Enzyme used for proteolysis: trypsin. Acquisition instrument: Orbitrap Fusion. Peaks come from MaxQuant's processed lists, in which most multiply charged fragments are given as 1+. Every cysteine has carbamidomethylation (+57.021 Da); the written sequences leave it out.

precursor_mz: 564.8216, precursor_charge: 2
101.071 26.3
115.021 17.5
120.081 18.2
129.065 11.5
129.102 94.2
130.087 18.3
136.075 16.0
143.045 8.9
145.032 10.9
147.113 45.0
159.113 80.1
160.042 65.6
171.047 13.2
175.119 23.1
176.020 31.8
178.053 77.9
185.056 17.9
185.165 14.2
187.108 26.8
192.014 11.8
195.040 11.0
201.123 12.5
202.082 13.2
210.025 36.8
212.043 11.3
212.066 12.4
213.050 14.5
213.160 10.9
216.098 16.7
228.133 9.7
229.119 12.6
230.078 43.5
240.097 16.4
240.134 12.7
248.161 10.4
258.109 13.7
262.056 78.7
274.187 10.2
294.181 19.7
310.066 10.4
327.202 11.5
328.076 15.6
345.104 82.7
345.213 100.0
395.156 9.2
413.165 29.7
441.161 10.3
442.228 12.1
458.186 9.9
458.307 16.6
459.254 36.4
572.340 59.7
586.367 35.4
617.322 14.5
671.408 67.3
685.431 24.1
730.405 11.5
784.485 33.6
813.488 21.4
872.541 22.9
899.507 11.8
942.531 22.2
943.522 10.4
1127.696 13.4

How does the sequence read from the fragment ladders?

The neutral mass calculated from the precursor m/z 564.8216 and charge 2+ is 1127.629 Da.

The y ions, taken from the C-terminus, build up from water plus a proton (19.018):
y1 175.119: +156.101 = R
y2 274.187: +99.068 = V
y4 458.307: +184.120 = possibly A + L/I (order not shown)
y5 586.367: +128.060 = Q
y6 685.431: +99.064 = V
y7 813.488: +128.057 = Q
y8 942.531: +129.043 = E
Interval from the last y ion to the full peptide (MH+): 186.10 = possibly S + V (order not shown)

These singly charged ions give only part of the sequence: [186.10]EQVQ[184.120]VR.

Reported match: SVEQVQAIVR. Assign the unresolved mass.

186.10: SV, 186.100 by calculation
184.120: AI, 184.121 by calculation
Calculated mass 1127.630 Da; observed 1127.629 Da.

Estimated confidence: 99%
Marked peaks:
m/z 101.071: imm Q
m/z 159.113: a2
m/z 175.119: y1
m/z 187.108: b2
m/z 274.187: y2
m/z 458.307: y4
m/z 586.367: y5
m/z 685.431: y6
m/z 813.488: y7
m/z 942.531: y8